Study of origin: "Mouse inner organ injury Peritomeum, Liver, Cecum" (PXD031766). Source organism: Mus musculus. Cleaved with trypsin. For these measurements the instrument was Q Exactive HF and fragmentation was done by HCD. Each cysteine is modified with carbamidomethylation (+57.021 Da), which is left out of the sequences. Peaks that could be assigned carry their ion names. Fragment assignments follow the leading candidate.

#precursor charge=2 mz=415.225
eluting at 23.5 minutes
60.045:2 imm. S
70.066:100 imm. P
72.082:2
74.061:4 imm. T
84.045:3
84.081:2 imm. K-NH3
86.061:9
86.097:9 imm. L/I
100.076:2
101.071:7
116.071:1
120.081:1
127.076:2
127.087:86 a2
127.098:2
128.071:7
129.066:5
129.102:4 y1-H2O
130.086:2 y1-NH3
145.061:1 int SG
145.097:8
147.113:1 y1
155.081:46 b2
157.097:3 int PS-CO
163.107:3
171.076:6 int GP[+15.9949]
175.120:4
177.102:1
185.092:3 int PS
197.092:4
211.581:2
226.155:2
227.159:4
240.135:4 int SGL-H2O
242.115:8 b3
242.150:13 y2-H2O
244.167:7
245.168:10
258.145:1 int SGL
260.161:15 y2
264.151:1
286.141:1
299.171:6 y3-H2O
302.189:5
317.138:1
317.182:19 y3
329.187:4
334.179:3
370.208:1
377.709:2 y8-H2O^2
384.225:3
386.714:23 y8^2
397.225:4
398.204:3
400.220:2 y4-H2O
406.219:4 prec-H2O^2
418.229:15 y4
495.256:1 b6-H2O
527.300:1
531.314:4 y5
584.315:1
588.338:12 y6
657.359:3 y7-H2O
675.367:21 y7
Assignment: GPSGLTGP[+15.9949]K - 0.75
Neutral mass: 828.435 Da